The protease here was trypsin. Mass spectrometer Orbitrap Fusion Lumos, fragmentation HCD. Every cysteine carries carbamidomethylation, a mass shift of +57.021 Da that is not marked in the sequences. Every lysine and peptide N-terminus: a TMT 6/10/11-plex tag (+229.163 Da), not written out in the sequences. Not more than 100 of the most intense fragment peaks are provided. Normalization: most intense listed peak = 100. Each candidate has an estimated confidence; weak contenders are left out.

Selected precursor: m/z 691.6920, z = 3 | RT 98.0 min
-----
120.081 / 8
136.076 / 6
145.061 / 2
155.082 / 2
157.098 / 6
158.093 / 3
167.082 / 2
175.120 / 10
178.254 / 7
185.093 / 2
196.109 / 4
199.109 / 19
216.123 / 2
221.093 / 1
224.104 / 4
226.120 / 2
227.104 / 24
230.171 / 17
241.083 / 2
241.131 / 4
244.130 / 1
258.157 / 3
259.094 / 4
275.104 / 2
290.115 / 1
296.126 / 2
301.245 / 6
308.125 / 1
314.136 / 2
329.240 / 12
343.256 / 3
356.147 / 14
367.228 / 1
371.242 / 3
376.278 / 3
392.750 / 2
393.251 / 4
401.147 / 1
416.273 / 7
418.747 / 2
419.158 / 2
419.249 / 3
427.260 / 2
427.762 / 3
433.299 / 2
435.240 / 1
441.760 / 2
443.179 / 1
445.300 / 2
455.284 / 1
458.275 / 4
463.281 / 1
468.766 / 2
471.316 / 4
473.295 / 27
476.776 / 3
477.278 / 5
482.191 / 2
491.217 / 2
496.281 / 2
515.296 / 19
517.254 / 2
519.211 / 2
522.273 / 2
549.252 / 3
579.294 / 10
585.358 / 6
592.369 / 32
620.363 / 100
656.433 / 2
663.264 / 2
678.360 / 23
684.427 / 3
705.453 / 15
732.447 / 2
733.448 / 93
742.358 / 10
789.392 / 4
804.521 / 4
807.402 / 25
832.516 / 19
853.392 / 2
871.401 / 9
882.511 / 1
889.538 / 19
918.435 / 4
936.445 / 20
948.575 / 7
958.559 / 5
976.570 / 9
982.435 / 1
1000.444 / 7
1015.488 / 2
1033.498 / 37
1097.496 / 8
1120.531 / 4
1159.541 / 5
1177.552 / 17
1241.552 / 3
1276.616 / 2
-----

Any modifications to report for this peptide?
Yes, it is modified: oxidation on M16.

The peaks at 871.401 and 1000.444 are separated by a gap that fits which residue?
The peaks are 129.043 apart, matching glutamate (E) with residue mass 129.043.

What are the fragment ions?
175.12 [y1] | 435.24 [y3] | 522.27 [y4] | 579.29 [y5] | 742.36 [y6] | 871.40 [y7] | 1000.44 [y8] | 1097.50 [y9] | 549.25 [y9²⁺] | 1241.55 [y11] | 329.24 [b1] | 416.27 [b2] | 473.30 [b3] | 620.36 [b4] | 733.45 [b5] | 832.52 [b6] | 889.54 [b7] | 976.57 [b8] | 158.09 [y1-NH3] | 258.16 [y2-CH4SO] | 371.24 [y3-CH4SO] | 458.28 [y4-CH4SO] | 515.30 [y5-CH4SO] | 678.36 [y6-CH4SO] | 807.40 [y7-CH4SO] | 853.39 [y7-H2O] | 936.45 [y8-CH4SO] | 982.44 [y8-H2O] | 1033.50 [y9-CH4SO] | 517.25 [y9-CH4SO²⁺] | 1120.53 [y10-CH4SO] | 1177.55 [y11-CH4SO] | 1276.62 [y12-CH4SO] | 455.28 [b3-H2O] | 958.56 [b8-H2O] | 301.25 [a1] | 445.30 [a3] | 592.37 [a4] | 705.45 [a5] | 804.52 [a6] | 948.58 [a8] | 145.06 [int SG] | 157.10 [int VG] | 167.08 [int SP-H2O] | 185.09 [int SP] | 199.11 [int PE-CO] | 221.09 [int YG] | 226.12 [int VGS-H2O] | 227.10 [int PE] | 241.08 [int EE-H2O] | 244.13 [int VGS] | 259.09 [int EE] | 290.12 [int YGS-H2O] | 296.13 [int SPE-H2O] | 308.13 [int YGS] | 314.14 [int SPE] | 356.15 [int PEE] | 443.18 [int SPEE] | 519.21 [int PEEY] | 663.26 [int PEEYGS] | 120.08 [imm. F] | 136.08 [imm. Y] | 230.17 [tag ion]

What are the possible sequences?
VSGFLVGSPEEYGSIM[+15.9949]R (0.99)

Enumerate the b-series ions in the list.
b1, b2, b3, b4, b5, b6, b7 and b8.

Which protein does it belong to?
Glycosyl transferase group 1 (Dhaf_4176, B8FTU2), residues 283 to 299.

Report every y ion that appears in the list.
y1, y3, y4, y5, y6, y7, y8, y9 and y11.